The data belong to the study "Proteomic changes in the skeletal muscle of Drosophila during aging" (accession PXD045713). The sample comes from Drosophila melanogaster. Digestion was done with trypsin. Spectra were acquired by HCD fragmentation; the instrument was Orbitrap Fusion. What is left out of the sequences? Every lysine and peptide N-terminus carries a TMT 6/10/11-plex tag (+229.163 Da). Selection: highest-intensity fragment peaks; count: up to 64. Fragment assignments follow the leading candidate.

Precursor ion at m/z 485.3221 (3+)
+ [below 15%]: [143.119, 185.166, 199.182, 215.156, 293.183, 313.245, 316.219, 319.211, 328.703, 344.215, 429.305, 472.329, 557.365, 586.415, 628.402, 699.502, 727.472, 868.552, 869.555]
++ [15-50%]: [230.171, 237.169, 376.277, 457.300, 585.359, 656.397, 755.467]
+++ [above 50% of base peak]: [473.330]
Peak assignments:
376.277: y1
473.330: y2
237.169: y2^2+
586.415: y3
699.502: y4
344.215: b1
656.397: b4
755.467: b5
868.552: b6
316.219: a1
628.402: a4
727.472: a5
230.171: whole tag
869.555: b6 isotope
Candidate: NALQVLIPK (0.98)
Modifications: only the fixed ones; Monoisotopic mass: 1452.9434 Da; Bond coverage: 6 of 8; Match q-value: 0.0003